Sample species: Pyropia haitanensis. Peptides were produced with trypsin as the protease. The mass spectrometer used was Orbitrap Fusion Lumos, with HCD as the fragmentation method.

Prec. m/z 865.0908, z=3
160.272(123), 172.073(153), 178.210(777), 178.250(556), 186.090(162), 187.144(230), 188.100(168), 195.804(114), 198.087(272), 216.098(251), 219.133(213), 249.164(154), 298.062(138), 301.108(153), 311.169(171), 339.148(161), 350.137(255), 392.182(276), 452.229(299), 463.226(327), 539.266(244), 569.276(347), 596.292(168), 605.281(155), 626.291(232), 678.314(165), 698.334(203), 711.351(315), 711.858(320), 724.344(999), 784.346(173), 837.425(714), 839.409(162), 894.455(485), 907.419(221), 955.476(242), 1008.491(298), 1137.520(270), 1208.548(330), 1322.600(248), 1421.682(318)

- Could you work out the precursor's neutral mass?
  2592.251 Da, found by subtracting 1.00728 from the m/z and multiplying the difference by 3.

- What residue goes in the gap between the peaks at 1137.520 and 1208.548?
  The gap comes to 71.028. The residue that fits is alanine (A), residue mass 71.037.

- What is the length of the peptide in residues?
  The peptide is 25 residues long.

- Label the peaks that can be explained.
  internal GN = 172.073 | internal GQ = 186.090 | internal NT-H2O = 198.087 | internal NT = 216.098 | y2 = 219.133 | b4 = 339.148 | internal DYA = 350.137 | internal YLD = 392.182 | b5 = 452.229 | internal LDYA = 463.226 | b6 = 539.266 | b12(2+) = 569.276 | b7 = 596.292 | b15(2+) = 711.351 | b15(2+)+i = 711.858 | b8 = 724.344 | b16-NH3(2+) = 784.346 | b9 = 837.425 | b10 = 894.455 | b11 = 1008.491 | b12 = 1137.520 | b13 = 1208.548 | b14 = 1322.600 | b15 = 1421.682

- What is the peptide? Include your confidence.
  - GSHGLSGQIGNEANVYLDYAINTLS, probability 99%

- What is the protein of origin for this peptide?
  C-phycocyanin alpha chain (cpcA, Q1XDA9, Pyropia yezoensis), residues 138 to 162.